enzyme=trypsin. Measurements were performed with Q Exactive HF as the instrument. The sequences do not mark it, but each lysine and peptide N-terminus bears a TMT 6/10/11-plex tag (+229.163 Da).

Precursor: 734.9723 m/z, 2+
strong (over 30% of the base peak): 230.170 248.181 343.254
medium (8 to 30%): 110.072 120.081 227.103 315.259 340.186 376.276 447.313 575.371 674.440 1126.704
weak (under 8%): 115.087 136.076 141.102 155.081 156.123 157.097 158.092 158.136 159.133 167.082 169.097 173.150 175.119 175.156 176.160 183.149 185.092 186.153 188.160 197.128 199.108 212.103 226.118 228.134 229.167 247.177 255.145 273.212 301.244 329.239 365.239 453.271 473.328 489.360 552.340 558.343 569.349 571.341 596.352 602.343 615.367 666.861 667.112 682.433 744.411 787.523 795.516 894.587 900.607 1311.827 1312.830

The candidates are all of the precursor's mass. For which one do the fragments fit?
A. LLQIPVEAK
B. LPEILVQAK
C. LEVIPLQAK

Answer: B
b and y ions matched in the spectrum: 4 for A, 12 for B and 6 for C.

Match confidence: firm
Annotation:
mz,ion
230.170,intact tag
315.259,a1
340.186,internal PEI
343.254,b1
376.276,y1
447.313,y2
453.271,internal PEIL
552.340,internal PEILV
558.343,y3-NH3
569.349,b3
575.371,y3
674.440,y4
682.433,b4
787.523,y5
795.516,b5
894.587,b6
900.607,y6
1126.704,y8